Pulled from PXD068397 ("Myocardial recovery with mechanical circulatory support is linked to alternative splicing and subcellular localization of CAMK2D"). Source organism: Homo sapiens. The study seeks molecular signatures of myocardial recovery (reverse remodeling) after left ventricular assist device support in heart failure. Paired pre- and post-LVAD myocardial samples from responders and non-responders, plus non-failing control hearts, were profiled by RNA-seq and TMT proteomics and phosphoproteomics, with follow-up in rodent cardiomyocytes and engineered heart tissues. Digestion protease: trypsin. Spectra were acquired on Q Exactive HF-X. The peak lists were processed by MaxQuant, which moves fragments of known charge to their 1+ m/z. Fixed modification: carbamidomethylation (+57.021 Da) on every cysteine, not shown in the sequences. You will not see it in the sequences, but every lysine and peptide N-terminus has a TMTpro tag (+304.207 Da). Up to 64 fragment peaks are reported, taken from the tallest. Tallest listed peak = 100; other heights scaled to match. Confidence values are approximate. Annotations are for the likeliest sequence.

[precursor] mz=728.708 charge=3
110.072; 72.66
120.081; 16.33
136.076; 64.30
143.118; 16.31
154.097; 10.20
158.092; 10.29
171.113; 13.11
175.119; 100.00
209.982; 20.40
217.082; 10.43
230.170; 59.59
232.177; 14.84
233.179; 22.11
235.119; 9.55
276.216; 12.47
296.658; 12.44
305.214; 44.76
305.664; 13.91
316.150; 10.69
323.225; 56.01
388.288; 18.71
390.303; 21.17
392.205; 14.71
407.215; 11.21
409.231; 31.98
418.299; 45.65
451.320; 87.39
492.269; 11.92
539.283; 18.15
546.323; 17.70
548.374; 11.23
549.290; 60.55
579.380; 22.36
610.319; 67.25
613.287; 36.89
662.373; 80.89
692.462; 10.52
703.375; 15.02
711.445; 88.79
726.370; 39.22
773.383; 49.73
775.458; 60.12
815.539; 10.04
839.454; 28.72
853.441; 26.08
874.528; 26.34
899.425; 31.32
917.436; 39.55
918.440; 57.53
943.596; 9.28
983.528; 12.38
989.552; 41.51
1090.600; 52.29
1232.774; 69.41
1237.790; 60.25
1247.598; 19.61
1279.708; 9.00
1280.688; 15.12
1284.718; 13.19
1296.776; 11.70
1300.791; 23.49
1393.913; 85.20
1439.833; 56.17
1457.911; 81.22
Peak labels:
110.072,imm(H)
136.076,imm(Y)
158.092,y1-NH3
175.119,y1
305.214,intact tag
316.150,int(TDV)
392.205,y3-NH3
409.231,y3
492.269,y4-CH4SO
539.283,b2
546.323,b3-CH4SO
549.290,y5-CH4SO
610.319,b3
613.287,y5
662.373,y6-CH4SO
726.370,y6
773.383,b4
775.458,y7-CH4SO
839.454,y7
853.441,b6-CH4SO
874.528,y8-CH4SO
899.425,b6-H2O
917.436,b6
989.552,y9-CH4SO
1090.600,y10-CH4SO
Sequences that fit:
  M(+15.99)SAYSGITDVIIGM(+15.99)PHR, 99%
Formula: C88[13C]7H155N23[15N]2O29S2
Monoisotopic mass: 2183.1040 Da
Explained intensity: 47%
Bonds covered: 9 of 16
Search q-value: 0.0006
Protein: 2-oxoadipate dehydrogenase complex component E1 (DHTKD1, Q96HY7)
Species: Homo sapiens
Precursor neutral mass: 2183.102 Da